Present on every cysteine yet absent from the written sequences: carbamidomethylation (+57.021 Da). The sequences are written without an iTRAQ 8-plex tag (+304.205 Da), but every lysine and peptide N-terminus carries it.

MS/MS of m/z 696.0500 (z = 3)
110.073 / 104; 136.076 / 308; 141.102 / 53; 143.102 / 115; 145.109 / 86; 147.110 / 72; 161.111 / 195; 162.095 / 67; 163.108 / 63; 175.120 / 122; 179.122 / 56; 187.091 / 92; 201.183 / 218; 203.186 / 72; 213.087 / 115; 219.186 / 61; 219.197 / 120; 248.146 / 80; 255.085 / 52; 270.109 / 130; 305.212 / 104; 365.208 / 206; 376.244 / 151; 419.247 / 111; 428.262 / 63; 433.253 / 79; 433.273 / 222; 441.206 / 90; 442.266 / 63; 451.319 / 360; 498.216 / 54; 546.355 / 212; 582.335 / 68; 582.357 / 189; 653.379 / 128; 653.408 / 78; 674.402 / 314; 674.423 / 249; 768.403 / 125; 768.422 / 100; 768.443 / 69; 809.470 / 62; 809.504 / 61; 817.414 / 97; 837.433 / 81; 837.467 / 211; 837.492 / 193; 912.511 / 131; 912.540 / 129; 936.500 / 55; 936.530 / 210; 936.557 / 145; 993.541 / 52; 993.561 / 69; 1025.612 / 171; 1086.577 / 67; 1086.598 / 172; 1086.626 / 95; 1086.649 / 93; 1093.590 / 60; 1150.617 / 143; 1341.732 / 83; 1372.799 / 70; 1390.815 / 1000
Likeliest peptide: AGLQYVGPDLDAMK
Confidence: confident, 99%
Elemental formula: C79[13C]14H152N22[15N]2O27S | Calculated monoisotopic mass: 2085.1390 Da | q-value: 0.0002 | Residues whose order the peaks leave open: P8-L10
Peak assignments: 451.32 [y1+] | 136.08 [imm(Y)] | 674.42 [b4+] | 433.27 [b2+] | 546.36 [b3+] | 837.47 [b5+] | 582.36 [y2+] | 376.24 [b1+] | 936.56 [b6+] | 1150.62 [y8+] | 270.11 [int. GPD] | 305.21 [whole tag] | 768.42 [y4+] | 653.41 [y3+] | 993.56 [b7+] | 1093.59 [y7+]

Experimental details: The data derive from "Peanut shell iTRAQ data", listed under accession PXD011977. Species sampled: Arachis hypogaea. Experimental condition: run type: fraction series; material: shell; extract: high-pH reversed-phase peptide fraction; itraq channels: mixed treatment conditions. The protein sample was treated with trypsin for digestion. Note that the instrument was TripleTOF 5600.